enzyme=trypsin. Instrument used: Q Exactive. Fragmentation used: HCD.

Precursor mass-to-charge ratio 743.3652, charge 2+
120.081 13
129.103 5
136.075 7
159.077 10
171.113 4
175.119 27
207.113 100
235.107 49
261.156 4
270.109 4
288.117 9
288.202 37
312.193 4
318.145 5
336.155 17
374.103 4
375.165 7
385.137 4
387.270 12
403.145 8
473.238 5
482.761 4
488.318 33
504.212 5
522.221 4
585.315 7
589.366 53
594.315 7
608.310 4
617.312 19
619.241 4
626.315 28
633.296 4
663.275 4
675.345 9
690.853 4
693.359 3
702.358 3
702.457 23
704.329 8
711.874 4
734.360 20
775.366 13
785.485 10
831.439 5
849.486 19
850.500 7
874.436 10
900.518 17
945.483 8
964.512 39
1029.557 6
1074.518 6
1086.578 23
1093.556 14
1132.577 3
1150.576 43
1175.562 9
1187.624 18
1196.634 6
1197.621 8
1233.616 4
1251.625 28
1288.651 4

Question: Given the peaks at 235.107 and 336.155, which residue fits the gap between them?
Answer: It works out to 101.048, which fits threonine (T) (residue mass 101.048).

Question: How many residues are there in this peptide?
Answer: Peptide length = 13 residues.

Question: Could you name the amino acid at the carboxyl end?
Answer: R, arginine.

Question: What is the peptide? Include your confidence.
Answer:
  SFTGEDM(ox)LTTVLR [firm]

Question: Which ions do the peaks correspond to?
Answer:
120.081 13 immonium F
129.103 5 ?
136.075 7 ?
159.077 10 internal-TG
171.113 4 ?
175.119 27 y1
207.113 100 a2
235.107 49 b2
261.156 4 ?
270.109 4 internal-TGE-H2O
288.117 9 internal-TGE
288.202 37 y2
312.193 4 ?
318.145 5 b3-H2O
336.155 17 b3
374.103 4 ?
375.165 7 b4-H2O
385.137 4 ?
387.270 12 y3
403.145 8 internal-TGED
473.238 5 ?
482.761 4 y8²⁺
488.318 33 y4
504.212 5 b5-H2O
522.221 4 b5
585.315 7 ?
589.366 53 y5
594.315 7 y11-CH4SO²⁺
608.310 4 ?
617.312 19 y11-H2O²⁺
619.241 4 b6-H2O
626.315 28 y11²⁺
633.296 4 ?
663.275 4 ?
675.345 9 ?
690.853 4 ?
693.359 3 ?
702.358 3 ?
702.457 23 y6
704.329 8 ?
711.874 4 ?
734.360 20 precursor-H2O²⁺
775.366 13 ?
785.485 10 y7-CH4SO
831.439 5 ?
849.486 19 y7
850.500 7 ?
874.436 10 ?
900.518 17 y8-CH4SO
945.483 8 ?
964.512 39 y8
1029.557 6 y9-CH4SO
1074.518 6 ?
1086.578 23 y10-CH4SO
1093.556 14 y9
1132.577 3 ?
1150.576 43 y10
1175.562 9 ?
1187.624 18 y11-CH4SO
1196.634 6 ?
1197.621 8 ?
1233.616 4 y11-H2O
1251.625 28 y11
1288.651 4 ?